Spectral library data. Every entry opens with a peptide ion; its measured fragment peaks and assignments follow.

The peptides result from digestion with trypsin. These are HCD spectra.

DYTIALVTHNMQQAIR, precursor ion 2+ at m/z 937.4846
175.119 <8> y1
178.315 <6>
178.322 <6>
251.102 <10> a2
279.097 <12> b2
286.176 <5> int TIA
362.134 <24> b3-H2O
380.145 <35> b3
475.218 <19> b4-H2O
493.229 <12> b4
499.253 <5> y8^2
501.278 <8>
546.255 <14> b5-H2O
564.266 <30> b5
599.311 <5> y10^2
615.357 <6> y5
655.853 <9> y11^2
659.339 <10> b6-H2O
677.350 <12> b6
691.371 <14> y12^2
729.371 <4> y6-NH3
746.397 <7> y6
747.913 <7> y13^2
776.419 <5> b7
786.392 <14>
798.437 <10> y14^2
860.440 <29> y7
928.477 <5> precursor-H2O^2
928.973 <12> precursor-NH3^2
997.499 <45> y8
1089.516 <5>
1098.546 <100> y9
1197.614 <62> y10
1204.542 <6>
1291.557 <5>
1303.610 <6>
1310.697 <42> y11
1381.734 <46> y12
1416.693 <5>
1494.817 <9> y13
How sure: 99%

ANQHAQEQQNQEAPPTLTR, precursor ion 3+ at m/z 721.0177
173.092 <21>
178.314 <20>
178.321 <29>
201.087 <47>
272.124 <21>
342.705 <32> y6^2
470.246 <12>
520.246 <14>
522.241 <11> b5
571.811 <12>
584.767 <16>
587.350 <16> y5
600.322 <48>
620.286 <31>
664.843 <15>
670.326 <18>
671.328 <27>
678.323 <29>
684.403 <100> y6
704.302 <28>
711.320 <11>
712.361 <11>
755.440 <41> y7
779.343 <15> b7
818.399 <46>
833.388 <12>
834.391 <35>
884.482 <38> y8
907.399 <14> b8
946.493 <24>
981.459 <14>
982.463 <16>
1012.539 <12> y9
1035.457 <13> b9
1037.477 <11>
1038.481 <36>
1039.484 <66>
1149.502 <11> b10
1168.525 <27>
1239.562 <35>
How sure: 99%

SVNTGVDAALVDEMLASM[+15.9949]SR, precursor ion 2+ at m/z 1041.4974
159.113 <18> a2
175.119 <17> y1
178.318 <42>
216.098 <27> int NT
301.150 <17> b3
354.141 <18>
425.178 <16>
441.209 <31> b5-H2O
496.218 <37> y4
540.277 <18> b6-H2O
567.255 <46> y5
645.356 <24>
680.339 <22> y6
726.341 <16> b8-H2O
797.378 <16> b9-H2O
811.381 <22> y7
876.424 <20> y8-CH4SO
915.463 <19>
928.472 <89> b10
940.422 <37> y8
991.450 <46> y9-CH4SO
1055.448 <100> y9
1090.518 <50> y10-CH4SO
1154.516 <98> y10
1189.582 <81>
1203.601 <51> y11-CH4SO
1267.599 <91> y11
1274.638 <41> y12-CH4SO
1311.698 <26>
1338.636 <66> y12
1345.674 <28> y13-CH4SO
1375.661 <68>
1409.672 <43> y13
1460.701 <58> y14-CH4SO
1476.708 <68>
1524.699 <92> y14
1616.790 <19> y16-CH4SO
1623.767 <18> y15
1639.771 <38>
1680.790 <26> y16
How sure: 99%

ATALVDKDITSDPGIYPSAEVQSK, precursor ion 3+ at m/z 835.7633
226.118 <11> b3-H2O
240.170 <9>
244.129 <3> b3
268.165 <11> int PGI
329.218 <4> a4
357.213 <9> b4
362.203 <6> y3
385.171 <5> int PSAE
403.234 <5>
423.222 <21> y8^2
431.229 <5> int PGIY
456.281 <6> b5
461.272 <8> y4
484.240 <4> int PSAEV
504.753 <10> y9^2
590.314 <4> y5
612.298 <5> int PSAEVQ
615.814 <4> b12^2
638.332 <12> y12^2
660.319 <3>
661.351 <7> y6
692.851 <5> b14^2
748.383 <14> y7
775.350 <7>
814.430 <8> b8
827.425 <4> y8-H2O
845.435 <100> y8
874.414 <6>
927.513 <13> b9
929.420 <4>
1008.498 <53> y9
1028.561 <6> b10
1115.592 <4> b11
1121.582 <4> y10
1178.603 <6> y11
1212.608 <7> b12-H2O
1230.619 <38> b12
1275.655 <12> y12
1384.692 <19> b14
1497.775 <8> b15
How sure: 99%

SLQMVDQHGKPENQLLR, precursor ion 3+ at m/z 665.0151
173.128 <100> a2
175.119 <11> y1
178.315 <8>
201.123 <25> b2
233.165 <18>
283.141 <8>
288.203 <6> y2
329.182 <22> b3
429.209 <8>
435.245 <15> y7^2
527.803 <6> y9^2
592.305 <21>
592.636 <38>
596.333 <16> y10^2
643.388 <9> y5
651.356 <8> y11-H2O^2
651.852 <13> y11-NH3^2
656.370 <7>
660.362 <12> y11^2
700.435 <8>
711.305 <9>
717.875 <27> y12^2
767.409 <43> y13^2
796.376 <9>
801.482 <21>
824.419 <7> y14-NH3^2
826.331 <17>
832.929 <81> y14^2
869.483 <87> y7
887.953 <14> y15-H2O^2
888.448 <69> y15-NH3^2
896.958 <36> y15^2
897.460 <44> y15^2 iso1
900.550 <19>
907.408 <9>
997.578 <9> y8
1029.592 <31>
1054.598 <34> y9
1069.453 <38>
1191.656 <8> y10
How sure: 99%

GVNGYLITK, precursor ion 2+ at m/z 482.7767
110.071 <12>
120.081 <17>
129.102 <100> a2
136.062 <7>
136.076 <11> immonium Y
147.113 <12> y1
155.118 <12>
157.097 <26> b2
169.133 <6>
173.128 <9>
175.119 <12>
178.318 <15>
203.121 <18>
215.139 <12> int IT
233.165 <13>
248.160 <18> y2
334.176 <8> int GYL
335.135 <19> int NGY
361.244 <15> y3
415.895 <11>
430.241 <17>
431.192 <6>
448.219 <17> int NGYL
456.293 <12>
474.328 <17> y4
503.257 <11>
602.326 <7>
605.307 <8>
619.355 <7>
623.338 <8>
632.372 <7>
694.413 <23> y6
703.372 <23>
711.352 <6>
723.403 <13>
734.349 <33>
791.429 <15> y7-NH3
808.455 <53> y7
852.444 <11>
865.389 <11>
How sure: 99%